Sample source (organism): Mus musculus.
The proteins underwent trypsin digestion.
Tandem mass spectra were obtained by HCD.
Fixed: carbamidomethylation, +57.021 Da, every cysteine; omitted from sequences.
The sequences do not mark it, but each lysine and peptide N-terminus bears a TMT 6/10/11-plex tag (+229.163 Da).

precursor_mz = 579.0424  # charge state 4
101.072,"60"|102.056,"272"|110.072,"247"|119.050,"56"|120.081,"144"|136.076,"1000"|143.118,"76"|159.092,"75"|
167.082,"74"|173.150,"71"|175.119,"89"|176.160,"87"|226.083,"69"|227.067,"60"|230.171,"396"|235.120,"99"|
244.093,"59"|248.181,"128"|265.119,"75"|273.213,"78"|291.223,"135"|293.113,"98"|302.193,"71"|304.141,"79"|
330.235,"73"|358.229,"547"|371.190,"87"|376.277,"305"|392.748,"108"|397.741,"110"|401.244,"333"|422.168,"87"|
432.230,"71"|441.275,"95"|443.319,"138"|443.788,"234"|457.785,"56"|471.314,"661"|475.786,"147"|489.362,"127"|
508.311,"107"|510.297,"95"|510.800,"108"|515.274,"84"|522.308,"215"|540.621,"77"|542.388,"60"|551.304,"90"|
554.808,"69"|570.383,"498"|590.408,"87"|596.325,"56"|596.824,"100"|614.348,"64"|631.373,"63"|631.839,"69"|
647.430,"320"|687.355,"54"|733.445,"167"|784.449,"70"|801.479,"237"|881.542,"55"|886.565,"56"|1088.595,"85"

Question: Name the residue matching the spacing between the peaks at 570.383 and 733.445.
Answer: Delta = 163.062; match: tyrosine (Y) (residue mass 163.063).

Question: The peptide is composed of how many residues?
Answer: 16 residues.

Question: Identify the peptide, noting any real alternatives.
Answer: QLVYEADGCS[+79.9663]PHGTLK (firm, 99%)

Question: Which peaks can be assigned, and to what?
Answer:
imm Y 136.08
b2 471.31
b1 358.23
b3 570.38
whole tag 230.17
y4 647.43
y1 376.28
imm E 102.06
imm H 110.07
b4 733.45
y7-H3PO4 2+ 475.79
a2 443.32
y2 489.36
y5 2+ 392.75
int. PH 235.12
int. YE 293.11
y6 2+ 441.28
y3 590.41
int. YE-CO 265.12
a1 330.24
a3 542.39
imm Q 101.07
int. ADG 244.09
y6 881.54

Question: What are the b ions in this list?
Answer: b1, b2, b3 and b4.

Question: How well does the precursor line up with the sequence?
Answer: A theoretical m/z of 579.0392 puts the error at +5.5 ppm.